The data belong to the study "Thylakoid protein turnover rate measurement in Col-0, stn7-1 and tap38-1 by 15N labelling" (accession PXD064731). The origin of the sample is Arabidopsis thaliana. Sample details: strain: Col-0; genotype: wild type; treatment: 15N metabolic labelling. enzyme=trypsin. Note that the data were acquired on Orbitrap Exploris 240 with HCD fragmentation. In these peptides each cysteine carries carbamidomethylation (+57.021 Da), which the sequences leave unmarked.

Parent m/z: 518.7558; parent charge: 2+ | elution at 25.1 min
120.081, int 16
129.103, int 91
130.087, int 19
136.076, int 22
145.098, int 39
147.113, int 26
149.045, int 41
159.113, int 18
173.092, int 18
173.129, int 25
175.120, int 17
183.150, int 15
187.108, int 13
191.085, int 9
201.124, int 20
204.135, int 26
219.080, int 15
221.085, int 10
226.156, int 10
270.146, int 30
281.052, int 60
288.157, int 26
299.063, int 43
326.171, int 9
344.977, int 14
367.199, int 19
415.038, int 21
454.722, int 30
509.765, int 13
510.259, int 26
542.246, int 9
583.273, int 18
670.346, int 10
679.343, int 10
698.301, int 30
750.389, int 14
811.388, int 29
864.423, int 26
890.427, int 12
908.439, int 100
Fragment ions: 175.120 [y1], 679.343 [y5], 864.423 [y7], 173.092 [b2], 145.098 [a2], 120.081 [imm(F)]
Proposed sequence: TANADEFIR, highly likely
Modified residues: none | Chemical formula: C44H69N13O16 | Calculated monoisotopic mass: 1035.4985 Da | Mass error: -1.4 ppm | Backbone bonds with an ion: 3 of 8 | Precursor neutral mass: 1035.497 Da | Order not fixed by the main ion series: T1-A2, N3-A4, D5-I8